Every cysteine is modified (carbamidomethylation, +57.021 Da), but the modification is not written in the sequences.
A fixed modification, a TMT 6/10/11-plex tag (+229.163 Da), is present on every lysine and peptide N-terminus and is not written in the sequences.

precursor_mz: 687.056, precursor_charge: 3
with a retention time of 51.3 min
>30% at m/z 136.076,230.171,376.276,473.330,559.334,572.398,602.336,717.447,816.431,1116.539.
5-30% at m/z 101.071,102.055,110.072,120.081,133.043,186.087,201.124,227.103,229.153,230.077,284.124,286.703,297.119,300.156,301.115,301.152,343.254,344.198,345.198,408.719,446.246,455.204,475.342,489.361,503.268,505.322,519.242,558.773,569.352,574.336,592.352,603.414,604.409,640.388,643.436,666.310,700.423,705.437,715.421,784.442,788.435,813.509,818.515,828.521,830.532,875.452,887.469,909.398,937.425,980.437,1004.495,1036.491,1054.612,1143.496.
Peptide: DTLQEANDILNNLK
Confidence: almost certain
Next best: none in contention
Theoretical neutral mass: 2058.1363 Da
Bonds covered: 10 of 13
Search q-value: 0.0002
Source protein: Laminin subunit gamma-1 (LAMC1, P11047)
Precursor neutral mass: 2058.146 Da
Annotated peaks: {"101.071": "imm(Q)", "102.055": "imm(E)", "230.171": "cleaved tag", "301.115": "int AND", "345.198": "b1", "376.276": "y1", "446.246": "b2", "489.361": "y2", "559.334": "b3", "700.423": "y4-NH3", "717.447": "y4", "788.435": "a5", "813.509": "y5-NH3", "816.431": "b5", "830.532": "y5", "887.469": "b6", "1116.539": "b8"}
Further peaks fit a co-eluting peptide: CEFQDAYVLLSEK, 3+, precursor 687.37. Ions: y2 505.322, b2 519.242, y3 592.352, b3 666.310, y4 705.437, y5 818.515, b5 909.398, b6 980.437, b7 1143.496

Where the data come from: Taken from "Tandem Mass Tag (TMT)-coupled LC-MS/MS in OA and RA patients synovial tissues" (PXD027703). The material is from Homo sapiens. Sample conditions: run type: fraction series; material: synovial tissue; mixed groups: rheumatoid arthritis pools and osteoarthritis pools; extract: high pH reversed-phase peptide fraction. Digest: trypsin. Instrument: Q Exactive; fragmentation: HCD.